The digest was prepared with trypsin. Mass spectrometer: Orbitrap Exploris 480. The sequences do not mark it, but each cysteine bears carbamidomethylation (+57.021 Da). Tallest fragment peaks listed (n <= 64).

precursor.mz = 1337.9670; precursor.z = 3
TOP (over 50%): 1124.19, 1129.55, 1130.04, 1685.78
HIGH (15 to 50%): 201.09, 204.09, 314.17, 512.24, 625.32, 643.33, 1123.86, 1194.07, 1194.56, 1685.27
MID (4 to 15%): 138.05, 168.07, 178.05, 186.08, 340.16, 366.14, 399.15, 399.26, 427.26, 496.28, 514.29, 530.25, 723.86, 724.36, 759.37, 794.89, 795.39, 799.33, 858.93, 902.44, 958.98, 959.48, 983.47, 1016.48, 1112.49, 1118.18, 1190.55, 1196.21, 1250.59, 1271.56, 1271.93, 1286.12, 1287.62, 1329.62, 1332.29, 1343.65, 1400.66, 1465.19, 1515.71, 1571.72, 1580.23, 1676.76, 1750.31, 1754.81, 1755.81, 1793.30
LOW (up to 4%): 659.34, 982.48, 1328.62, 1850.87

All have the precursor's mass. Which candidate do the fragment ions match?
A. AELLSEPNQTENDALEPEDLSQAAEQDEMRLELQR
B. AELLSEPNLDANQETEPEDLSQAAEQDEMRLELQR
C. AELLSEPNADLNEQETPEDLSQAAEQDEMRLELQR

A (AELLSEPNQTENDALEPEDLSQAAEQDEMRLELQR). Matched fragment ions of the b and y series: 25 for A, 18 for B and 17 for C.

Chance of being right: 99%
Peaks accounted for:
201.09: b2
314.17: b3
340.16: PNQ internal
399.26: a4
427.26: b4
496.28: b5-H2O
514.29: b5
625.32: b6-H2O
643.33: b6
659.34: y10++
723.86: y11++
724.36: y11++ isotope
759.37: y12++
794.89: y13++
795.39: y13++ isotope
858.93: y14++
902.44: y15++
958.98: y16++
959.48: y16++ isotope
982.48: b9
983.47: b9 isotope
1016.48: y17++
1129.55: y19++
1130.04: y19++ isotope
1194.07: y20++
1194.56: b11-H2O
1250.59: y21++
1286.12: y22++
1332.29: parent-NH3+++
1343.65: y23++
1400.66: y24++
1465.19: y25++
1515.71: y26++
1676.76: y29-NH3++
1685.27: y29++
1685.78: y29++ isotope
1754.81: b16
1755.81: b16 isotope
1793.30: y31++